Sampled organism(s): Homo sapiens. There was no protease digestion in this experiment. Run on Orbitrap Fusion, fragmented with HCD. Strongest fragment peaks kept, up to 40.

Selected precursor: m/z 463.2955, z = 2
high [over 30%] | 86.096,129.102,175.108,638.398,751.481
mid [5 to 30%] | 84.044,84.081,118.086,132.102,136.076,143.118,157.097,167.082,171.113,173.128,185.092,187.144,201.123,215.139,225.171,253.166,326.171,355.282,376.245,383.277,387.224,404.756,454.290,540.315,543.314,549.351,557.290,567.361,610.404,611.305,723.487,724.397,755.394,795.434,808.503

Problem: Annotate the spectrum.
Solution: y1 +V at 118.09; y2 +G at 175.11; y6 at 543.31; b3 +RLL at 383.28; b5 +PS at 567.36; b6 +A at 638.40; b7 +L at 751.48; b7^2 at 376.25; b8 +G at 808.50; b8^2 at 404.76; y2-18 at 157.10; b2-17 at 253.17; b5-18 at 549.35; a3 at 355.28; a6 at 610.40; a7 at 723.49; precursor-18^2 at 454.29; internal-LG-28 at 143.12; internal-PS-18 at 167.08; internal-LG at 171.11; internal-PS at 185.09; immonium L/I at 86.10

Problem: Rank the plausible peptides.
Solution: RLLPSALGV [confident, 99%]

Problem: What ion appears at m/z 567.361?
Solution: m/z 567.361 is b5: the first 5 residues (RLLPS), charge 1+.